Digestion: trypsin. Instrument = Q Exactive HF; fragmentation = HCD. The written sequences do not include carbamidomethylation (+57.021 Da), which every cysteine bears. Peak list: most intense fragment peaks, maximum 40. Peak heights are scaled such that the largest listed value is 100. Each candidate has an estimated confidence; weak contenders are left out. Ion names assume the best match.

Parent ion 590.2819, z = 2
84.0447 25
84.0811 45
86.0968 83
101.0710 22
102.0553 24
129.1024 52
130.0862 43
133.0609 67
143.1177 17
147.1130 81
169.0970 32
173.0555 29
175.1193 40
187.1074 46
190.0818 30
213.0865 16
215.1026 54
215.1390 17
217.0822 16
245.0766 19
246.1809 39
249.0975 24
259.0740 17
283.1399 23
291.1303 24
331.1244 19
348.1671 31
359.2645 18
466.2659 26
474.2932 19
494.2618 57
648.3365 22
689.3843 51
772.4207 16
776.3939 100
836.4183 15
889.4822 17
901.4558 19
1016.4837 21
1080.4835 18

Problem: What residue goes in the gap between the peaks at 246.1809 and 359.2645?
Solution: A difference of 113.0836 is observed; it matches leucine or isoleucine (L/I), residue mass 113.0841.

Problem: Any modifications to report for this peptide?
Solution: Yes, the peptide carries oxidation on M4.

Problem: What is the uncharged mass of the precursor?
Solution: With 1.00728 as the proton mass, (m/z − 1.00728) × 2 = 1178.549 Da.

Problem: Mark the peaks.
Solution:
y1	147.1130
y2	246.1809
y3	359.2645
y4	474.2932
y6	689.3843
y7	836.4183
y9	1080.4835
b2	215.1026
y1-H2O	129.1024
y1-NH3	130.0862
y7-CH4SO	772.4207
y9-CH4SO	1016.4837
a2	187.1074
SQD internal	331.1244
imm. E-H2O	84.0447
imm. K-NH3	84.0811
imm. L/I	86.0968
imm. Q	101.0710
imm. E	102.0553

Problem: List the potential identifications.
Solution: VDEM[+15.9949]SQDIVK
Conf.: secure, 99%
Other candidates: -

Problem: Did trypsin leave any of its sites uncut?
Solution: No missed cleavages.

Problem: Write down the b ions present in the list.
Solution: b2.